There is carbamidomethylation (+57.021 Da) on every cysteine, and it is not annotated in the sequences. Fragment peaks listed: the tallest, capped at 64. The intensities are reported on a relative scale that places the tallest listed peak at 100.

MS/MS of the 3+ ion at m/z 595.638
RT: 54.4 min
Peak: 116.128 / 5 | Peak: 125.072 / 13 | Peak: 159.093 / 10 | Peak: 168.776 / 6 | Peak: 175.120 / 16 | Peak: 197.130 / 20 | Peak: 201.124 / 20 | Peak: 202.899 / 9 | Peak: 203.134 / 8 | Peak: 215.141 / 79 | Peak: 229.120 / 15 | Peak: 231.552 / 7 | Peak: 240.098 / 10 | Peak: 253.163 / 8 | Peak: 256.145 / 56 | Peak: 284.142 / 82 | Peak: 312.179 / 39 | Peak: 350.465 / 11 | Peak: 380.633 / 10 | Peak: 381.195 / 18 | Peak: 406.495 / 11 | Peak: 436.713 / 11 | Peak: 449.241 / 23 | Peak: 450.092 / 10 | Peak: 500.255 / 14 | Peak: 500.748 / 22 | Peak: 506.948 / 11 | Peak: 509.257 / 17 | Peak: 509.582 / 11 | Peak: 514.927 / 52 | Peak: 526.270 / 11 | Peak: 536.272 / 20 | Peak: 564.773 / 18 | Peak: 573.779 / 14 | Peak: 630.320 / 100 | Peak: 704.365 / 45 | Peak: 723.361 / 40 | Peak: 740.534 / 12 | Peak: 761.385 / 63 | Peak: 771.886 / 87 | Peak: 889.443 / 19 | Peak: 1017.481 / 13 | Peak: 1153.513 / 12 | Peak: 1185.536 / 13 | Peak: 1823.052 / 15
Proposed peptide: ELPWLEQQGPASHHR
Assignment confidence: almost certain
Next best: none
Formula: C79H117N25O23
Theoretical neutral mass: 1783.8754 Da
Matched intensity: 78%
Taxon: Homo sapiens
Fragment matches:
159.093  imm W
175.120  y1+
215.141  a2+
256.145  internal PW-CO
284.142  internal PW
312.179  y2+
381.195  y7++
436.713  y8-NH3++
449.241  y3+
500.255  y9-H2O++
500.748  y9-NH3++
509.257  y9++
514.927  y13+++
526.270  b4+
536.272  y4+
564.773  y10-H2O++
573.779  y10++
630.320  y11++
704.365  y6+
723.361  y12++
761.385  y7+
771.886  y13++
889.443  y8+

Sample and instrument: Species sampled: Homo sapiens. Acquired with HCD fragmentation.